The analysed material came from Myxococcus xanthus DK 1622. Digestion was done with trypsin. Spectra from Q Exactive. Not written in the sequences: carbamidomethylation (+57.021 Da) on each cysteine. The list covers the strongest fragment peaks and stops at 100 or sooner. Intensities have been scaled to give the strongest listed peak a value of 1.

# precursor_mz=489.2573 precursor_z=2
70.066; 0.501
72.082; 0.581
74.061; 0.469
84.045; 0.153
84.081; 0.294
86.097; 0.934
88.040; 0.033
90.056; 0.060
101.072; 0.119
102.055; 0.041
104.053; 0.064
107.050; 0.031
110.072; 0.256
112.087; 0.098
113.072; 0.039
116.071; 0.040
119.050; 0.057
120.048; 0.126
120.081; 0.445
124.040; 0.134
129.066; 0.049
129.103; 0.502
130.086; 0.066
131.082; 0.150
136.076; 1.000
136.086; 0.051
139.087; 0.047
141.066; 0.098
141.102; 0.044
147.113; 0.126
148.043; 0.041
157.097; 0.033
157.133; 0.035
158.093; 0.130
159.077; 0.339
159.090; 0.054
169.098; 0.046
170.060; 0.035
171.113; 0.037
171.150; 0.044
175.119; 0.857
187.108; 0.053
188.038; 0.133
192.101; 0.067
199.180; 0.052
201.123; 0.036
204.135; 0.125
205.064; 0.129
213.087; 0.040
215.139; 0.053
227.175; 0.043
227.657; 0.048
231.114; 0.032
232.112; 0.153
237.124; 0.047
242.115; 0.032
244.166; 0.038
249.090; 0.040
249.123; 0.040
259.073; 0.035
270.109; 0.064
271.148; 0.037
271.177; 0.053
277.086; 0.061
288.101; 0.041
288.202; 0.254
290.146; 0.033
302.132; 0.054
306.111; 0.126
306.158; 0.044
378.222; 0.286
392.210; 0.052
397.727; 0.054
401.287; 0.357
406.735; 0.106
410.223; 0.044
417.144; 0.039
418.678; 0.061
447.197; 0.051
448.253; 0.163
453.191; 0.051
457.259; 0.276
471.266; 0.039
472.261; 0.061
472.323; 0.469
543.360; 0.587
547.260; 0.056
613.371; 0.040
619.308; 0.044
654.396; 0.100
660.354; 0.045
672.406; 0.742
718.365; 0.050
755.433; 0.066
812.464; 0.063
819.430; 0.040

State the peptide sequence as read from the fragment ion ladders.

Precursor record: m/z 489.2573 | charge 2+ | neutral mass 976.500 Da.

The y ladder begins at 19.018 (water plus a proton) and is read from the C-terminus:
y1 175.119: +156.101 = R
y2 288.202: +113.083 = L/I
y3 401.287: +113.085 = L/I
y4 472.323: +71.036 = A
y5 543.360: +71.037 = A
y6 672.406: +129.046 = E
Gap from the last y ion to MH+: 305.10 = an open gap

Series: b; read from: N-terminus; start: a proton (1.007):
b2 159.077: +158.070 = a mass that would fit A + S, or G + T
b3 306.111: +147.034 = M(+15.99)

Result: {158.070}M(ox)EAALLR, incomplete where a mass is shown. I and L are not distinguished.

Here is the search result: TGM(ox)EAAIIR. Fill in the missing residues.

158.070: TG, 158.069 by calculation
Its calculated mass is 976.501 Da, and the precursor gives 976.500.

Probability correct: 99%
What each peak is: y1 = 175.119, y2 = 288.202, y3 = 401.287, y4 = 472.323, y5 = 543.360, y6 = 672.406, y7++ = 410.223, b2 = 159.077, b3 = 306.111, y1-NH3 = 158.093, y2-NH3 = 271.177, y6-H2O = 654.396, y7-CH4SO++ = 378.222, y8-CH4SO = 812.464, b2-H2O = 141.066, b3-CH4SO = 242.115, b3-H2O = 288.101, b4-H2O = 417.144, a1 = 74.061, a2 = 131.082, precursor-CH4SO++ = 457.259, internal II-CO = 199.180, internal GM(ox) = 205.064, internal II = 227.175, internal M(ox)E-CO = 249.090, internal M(ox)E-H2O = 259.073, internal M(ox)E = 277.086, imm E-H2O = 84.045, imm L/I = 86.097, imm E = 102.055, imm M = 104.053, imm R-NH3 = 112.087